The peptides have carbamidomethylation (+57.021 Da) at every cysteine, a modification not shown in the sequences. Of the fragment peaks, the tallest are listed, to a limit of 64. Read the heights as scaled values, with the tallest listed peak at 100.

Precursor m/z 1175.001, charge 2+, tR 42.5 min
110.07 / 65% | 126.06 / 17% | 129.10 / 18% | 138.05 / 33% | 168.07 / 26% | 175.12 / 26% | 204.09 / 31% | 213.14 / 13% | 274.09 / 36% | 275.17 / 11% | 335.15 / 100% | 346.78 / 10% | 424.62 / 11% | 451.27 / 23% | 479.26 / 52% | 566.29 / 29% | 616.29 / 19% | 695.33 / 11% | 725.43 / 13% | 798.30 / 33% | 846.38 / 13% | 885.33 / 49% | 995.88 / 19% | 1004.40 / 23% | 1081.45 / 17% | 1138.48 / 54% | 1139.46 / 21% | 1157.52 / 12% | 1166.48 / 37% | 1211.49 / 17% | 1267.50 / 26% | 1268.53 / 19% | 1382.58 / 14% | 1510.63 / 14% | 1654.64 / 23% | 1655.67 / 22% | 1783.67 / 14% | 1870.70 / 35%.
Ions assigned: 175.12 [y1]; 335.15 [y2]; 798.30 [y7]; 885.33 [y8]; 1081.45 [y10]; 1138.48 [y11]; 1267.50 [y12]; 1654.64 [y16]; 1783.67 [y17]; 1004.40 [y19 2+]; 479.26 [b4]; 566.29 [b5]; 695.33 [b6]; 1268.53 [b12]; 995.88 [y19-NH3 2+]; 451.27 [a4]; 1166.48 [prec-NH3 2+]; 110.07 [immonium H]
Proposed sequence: DLLHSEGSENEGPVSSSSSDCR
Certainty: 99%
PTMs: only the fixed ones | Calculated monoisotopic mass: 2347.9823 Da | Matched intensity: 62% | Bonds covered: 11 of 21 | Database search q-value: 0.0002 | From protein: Serine/threonine-protein phosphatase 4 regulatory subunit 2 (PPP4R2, Q9NY27) | Residues: 357-378 | Organism: Homo sapiens

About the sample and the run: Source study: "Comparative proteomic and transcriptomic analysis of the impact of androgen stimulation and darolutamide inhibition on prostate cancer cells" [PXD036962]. organism=Homo sapiens. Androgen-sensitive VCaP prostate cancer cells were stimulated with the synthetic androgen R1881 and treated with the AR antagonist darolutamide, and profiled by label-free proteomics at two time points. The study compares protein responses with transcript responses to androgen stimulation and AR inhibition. Sample details: strain: VCaP; material: prostate cancer cell line. Protein cleavage by trypsin. Spectra were acquired by HCD fragmentation; the instrument was Q Exactive Plus.